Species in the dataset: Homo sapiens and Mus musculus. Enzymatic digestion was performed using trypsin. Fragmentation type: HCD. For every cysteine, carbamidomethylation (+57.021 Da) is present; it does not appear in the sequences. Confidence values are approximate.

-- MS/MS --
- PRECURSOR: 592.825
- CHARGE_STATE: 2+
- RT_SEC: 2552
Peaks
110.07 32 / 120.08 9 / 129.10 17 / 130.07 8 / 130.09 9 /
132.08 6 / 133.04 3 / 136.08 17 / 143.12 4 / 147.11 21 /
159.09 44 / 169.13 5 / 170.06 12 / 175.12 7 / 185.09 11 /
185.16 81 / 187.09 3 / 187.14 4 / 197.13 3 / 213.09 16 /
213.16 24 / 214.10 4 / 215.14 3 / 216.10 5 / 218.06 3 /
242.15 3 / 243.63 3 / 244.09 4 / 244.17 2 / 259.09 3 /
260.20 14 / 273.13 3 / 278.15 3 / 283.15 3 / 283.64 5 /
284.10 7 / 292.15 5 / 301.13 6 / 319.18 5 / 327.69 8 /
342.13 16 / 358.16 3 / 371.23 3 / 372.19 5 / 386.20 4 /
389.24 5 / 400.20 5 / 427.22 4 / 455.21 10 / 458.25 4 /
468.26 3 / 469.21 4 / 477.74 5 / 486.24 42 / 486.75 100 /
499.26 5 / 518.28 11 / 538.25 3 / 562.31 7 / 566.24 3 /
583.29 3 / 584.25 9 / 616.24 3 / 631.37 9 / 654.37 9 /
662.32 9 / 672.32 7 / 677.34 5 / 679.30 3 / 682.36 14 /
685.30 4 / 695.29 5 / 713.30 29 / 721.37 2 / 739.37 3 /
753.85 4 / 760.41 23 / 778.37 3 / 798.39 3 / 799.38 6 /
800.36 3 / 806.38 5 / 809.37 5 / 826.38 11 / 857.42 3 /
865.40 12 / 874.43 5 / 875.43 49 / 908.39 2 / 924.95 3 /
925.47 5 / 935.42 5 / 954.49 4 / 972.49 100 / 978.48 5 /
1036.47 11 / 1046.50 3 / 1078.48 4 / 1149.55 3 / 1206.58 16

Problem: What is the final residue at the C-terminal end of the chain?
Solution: K (lysine).

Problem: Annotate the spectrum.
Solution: 147.11 -> y1 | 260.20 -> y2 | 389.24 -> y3 | 518.28 -> y4 | 631.37 -> y5 | 760.41 -> y6 | 875.43 -> y7 | 972.49 -> y8 | 486.75 -> y8^2 | 213.16 -> b2 | 129.10 -> y1-H2O | 130.09 -> y1-NH3 | 371.23 -> y3-H2O | 372.19 -> y6-NH3^2 | 857.42 -> y7-H2O | 477.74 -> y8-H2O^2 | 185.16 -> a2 | 169.13 -> int VP-CO | 185.09 -> int PD-CO | 197.13 -> int VP | 213.09 -> int PD | 259.09 -> int EE | 342.13 -> int PDE | 358.16 -> int DEI | 455.21 -> int PDEI | 584.25 -> int PDEIE | 713.30 -> int PDEIEE

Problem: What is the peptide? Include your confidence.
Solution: IVPDEIEEIK
Match confidence: very strong
Likely also present: NTRNPVWNETLQYHGITEEDMQRK, 5+, precursor 592.69. Ions: 216.10 -> b2 | 486.24 -> b4 | 562.31 -> y4 | 677.34 -> y5 | 682.36 -> b6 | 806.38 -> y6 | 935.42 -> y7 | 1036.47 -> y8 | 1149.55 -> y9 | 1206.58 -> y10